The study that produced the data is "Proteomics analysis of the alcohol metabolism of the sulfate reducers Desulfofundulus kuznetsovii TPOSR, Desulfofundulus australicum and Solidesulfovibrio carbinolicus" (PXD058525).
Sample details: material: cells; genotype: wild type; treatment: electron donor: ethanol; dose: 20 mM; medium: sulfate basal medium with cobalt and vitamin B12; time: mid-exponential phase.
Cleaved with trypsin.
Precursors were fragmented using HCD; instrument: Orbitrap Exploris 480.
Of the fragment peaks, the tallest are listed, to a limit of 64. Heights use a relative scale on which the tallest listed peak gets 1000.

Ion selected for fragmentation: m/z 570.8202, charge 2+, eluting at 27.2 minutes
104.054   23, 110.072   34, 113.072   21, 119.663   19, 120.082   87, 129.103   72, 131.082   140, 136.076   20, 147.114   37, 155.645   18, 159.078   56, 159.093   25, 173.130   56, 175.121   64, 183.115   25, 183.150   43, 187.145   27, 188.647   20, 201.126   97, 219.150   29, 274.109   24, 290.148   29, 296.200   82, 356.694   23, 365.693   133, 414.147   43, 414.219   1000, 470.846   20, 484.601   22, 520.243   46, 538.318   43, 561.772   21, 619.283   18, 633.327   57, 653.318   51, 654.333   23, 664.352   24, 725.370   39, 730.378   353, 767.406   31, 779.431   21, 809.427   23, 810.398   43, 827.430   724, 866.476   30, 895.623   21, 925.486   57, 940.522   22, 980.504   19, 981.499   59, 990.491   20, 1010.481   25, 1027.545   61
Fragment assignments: 175.121: y1 +R; 290.148: y2 +D; 520.243: y4 +TE; 633.327: y5 +L; 730.378: y6 +P; 365.693: y6²⁺; 827.430: y7 +P; 414.219: y7²⁺; 940.522: y8 +I; 1027.545: y9 +S; 201.126: b2 +IS; 356.694: y6-H2O²⁺; 809.427: y7-H2O; 810.398: y7-NH3; 183.115: b2-H2O; 296.200: b3-H2O; 173.130: a2; 653.318: int(PPLTED)
Assignment: ISIPPLTEDR
Assignment confidence: 99%
Molecular formula: C50H85N13O17 | Share of listed intensity explained: 70% | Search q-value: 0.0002 | Protein match: Ribosome-recycling factor (frr, A0A4P6HIY7) | Order not shown by the fragments: T7-E8